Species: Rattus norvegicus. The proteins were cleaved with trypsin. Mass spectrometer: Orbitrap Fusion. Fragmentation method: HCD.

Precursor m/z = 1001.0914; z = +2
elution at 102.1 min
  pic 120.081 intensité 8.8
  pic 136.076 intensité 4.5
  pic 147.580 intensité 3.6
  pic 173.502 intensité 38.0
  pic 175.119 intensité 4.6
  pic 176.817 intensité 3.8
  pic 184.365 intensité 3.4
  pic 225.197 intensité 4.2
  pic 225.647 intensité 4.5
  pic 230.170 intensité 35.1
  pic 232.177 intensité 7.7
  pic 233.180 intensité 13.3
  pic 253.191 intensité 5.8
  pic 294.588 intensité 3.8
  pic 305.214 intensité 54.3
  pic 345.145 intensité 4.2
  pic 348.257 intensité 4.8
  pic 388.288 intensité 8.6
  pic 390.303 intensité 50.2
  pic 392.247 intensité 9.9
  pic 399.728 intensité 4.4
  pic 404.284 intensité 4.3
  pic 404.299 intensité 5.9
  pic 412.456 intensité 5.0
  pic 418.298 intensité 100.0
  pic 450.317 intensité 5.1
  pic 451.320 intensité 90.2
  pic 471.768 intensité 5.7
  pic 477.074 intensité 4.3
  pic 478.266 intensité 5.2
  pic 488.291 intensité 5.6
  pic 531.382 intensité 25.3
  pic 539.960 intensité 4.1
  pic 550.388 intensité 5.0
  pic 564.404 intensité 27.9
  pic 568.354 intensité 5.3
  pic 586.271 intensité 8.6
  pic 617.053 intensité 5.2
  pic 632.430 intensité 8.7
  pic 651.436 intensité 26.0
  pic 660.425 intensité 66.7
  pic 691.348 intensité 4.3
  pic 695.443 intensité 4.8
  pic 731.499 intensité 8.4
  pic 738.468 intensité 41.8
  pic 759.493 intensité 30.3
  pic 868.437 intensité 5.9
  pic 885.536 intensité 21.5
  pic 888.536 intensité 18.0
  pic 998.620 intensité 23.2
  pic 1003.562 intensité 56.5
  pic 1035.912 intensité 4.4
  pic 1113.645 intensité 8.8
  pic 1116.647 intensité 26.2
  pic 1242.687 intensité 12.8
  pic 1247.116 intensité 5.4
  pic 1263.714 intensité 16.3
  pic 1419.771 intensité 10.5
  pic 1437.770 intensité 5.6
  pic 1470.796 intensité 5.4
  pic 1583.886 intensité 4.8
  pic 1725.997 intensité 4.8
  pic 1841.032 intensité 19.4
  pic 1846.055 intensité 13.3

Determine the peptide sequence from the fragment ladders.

Neutral mass 2000.168 Da (precursor m/z 1001.0914, 2+).

Stepping through the y ions from the C-terminus, beginning from water plus a proton (19.018):
y1 451.320: +432.302 = K(+304.21)
y2 564.404: +113.084 = L/I
y3 651.436: +87.032 = S
y4 738.468: +87.032 = S
y5 885.536: +147.068 = F
y6 998.620: +113.084 = L/I
y7 1113.645: +115.025 = D
y8 1242.687: +129.042 = E
y10 1470.796: +228.109 = a gap consistent with D + L/I, or E + V, or M + P
y11 1583.886: +113.090 = L/I
Gap from the last y ion to MH+: 417.29 = L/I with the terminal +304.21

b series, read from the N-terminus, starting from a proton (1.007):
b1 418.298: +417.291 = L/I with the terminal +304.21
b2 531.382: +113.084 = L/I
b3 660.425: +129.043 = E
b4 759.493: +99.068 = V
b5 888.536: +129.043 = E
b6 1003.562: +115.026 = D
b7 1116.647: +113.085 = L/I
b8 1263.714: +147.067 = F
b10 1437.770: +174.056 = a gap consistent with S + S
MH+ minus water minus the last b ion: 545.39 = a gap consistent with K(+304.21) + L/I

Peptide match [TMTpro]-ILEVEDLFSSLK[TMTpro]; calc. mass 2000.169 Da. Note that the steps do not separate L from I.

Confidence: near certain
Fragment assignments:
y1	451.320
y2	564.404
y3	651.436
y4	738.468
y5	885.536
y6	998.620
y7	1113.645
y8	1242.687
y10	1470.796
y11	1583.886
b1	418.298
b2	531.382
b3	660.425
b4	759.493
b5	888.536
b6	1003.562
b7	1116.647
b8	1263.714
b10	1437.770
b10-18	1419.771
a1	390.303
a3	632.430
a4	731.499
imm(F)	120.081
whole tag	305.214